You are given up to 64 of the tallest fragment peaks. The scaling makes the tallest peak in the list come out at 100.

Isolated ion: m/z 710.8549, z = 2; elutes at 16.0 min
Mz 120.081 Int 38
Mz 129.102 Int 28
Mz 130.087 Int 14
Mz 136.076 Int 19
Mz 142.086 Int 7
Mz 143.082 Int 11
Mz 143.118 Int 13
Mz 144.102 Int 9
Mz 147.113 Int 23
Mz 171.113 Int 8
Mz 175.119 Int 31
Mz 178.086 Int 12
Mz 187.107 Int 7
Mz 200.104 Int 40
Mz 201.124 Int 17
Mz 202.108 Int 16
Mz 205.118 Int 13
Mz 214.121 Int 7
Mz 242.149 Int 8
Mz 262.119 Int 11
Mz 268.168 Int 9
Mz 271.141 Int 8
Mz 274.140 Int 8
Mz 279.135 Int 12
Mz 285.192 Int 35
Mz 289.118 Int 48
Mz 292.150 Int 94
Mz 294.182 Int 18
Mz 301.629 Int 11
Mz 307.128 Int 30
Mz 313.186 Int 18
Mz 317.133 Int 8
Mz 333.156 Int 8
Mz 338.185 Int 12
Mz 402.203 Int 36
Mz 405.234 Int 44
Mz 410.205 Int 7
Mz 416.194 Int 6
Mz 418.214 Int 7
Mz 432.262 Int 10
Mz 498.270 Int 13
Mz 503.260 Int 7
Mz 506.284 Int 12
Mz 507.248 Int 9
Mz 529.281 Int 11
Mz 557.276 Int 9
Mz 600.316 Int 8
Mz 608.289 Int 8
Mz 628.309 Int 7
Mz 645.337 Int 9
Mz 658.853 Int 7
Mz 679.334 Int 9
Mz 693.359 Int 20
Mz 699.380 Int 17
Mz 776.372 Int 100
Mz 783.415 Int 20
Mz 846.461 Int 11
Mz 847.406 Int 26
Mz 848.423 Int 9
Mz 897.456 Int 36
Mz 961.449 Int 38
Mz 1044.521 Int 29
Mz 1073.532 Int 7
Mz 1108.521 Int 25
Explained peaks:
* 120.08 = imm. F
* 143.08 = b2
* 175.12 = y1
* 200.10 = b3
* 242.15 = internal-AGL
* 285.19 = a4
* 313.19 = b4
* 333.16 = internal-FNA
* 557.28 = b6-NH3
* 608.29 = y5
* 628.31 = b7-NH3
* 645.34 = b7
* 776.37 = y7
* 783.42 = y8-CH4SO
* 847.41 = y8
* 897.46 = y9-CH4SO
* 961.45 = y9
* 1044.52 = y10-CH4SO
* 1108.52 = y10
Putative IDs: {"AAGLFNAPASQM[+15.9949]AR": 0.99}
Chemical formula: C60H97N19O19S
Intensity explained: 41%
Bond coverage: 8 of 13
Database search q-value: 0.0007
Observed mass: 1419.695 Da
Order not shown by the fragments: P8-A9, S10-A13

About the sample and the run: The digestion used trypsin. Mass spectrometer: Q Exactive HF. Fragmentation method: HCD.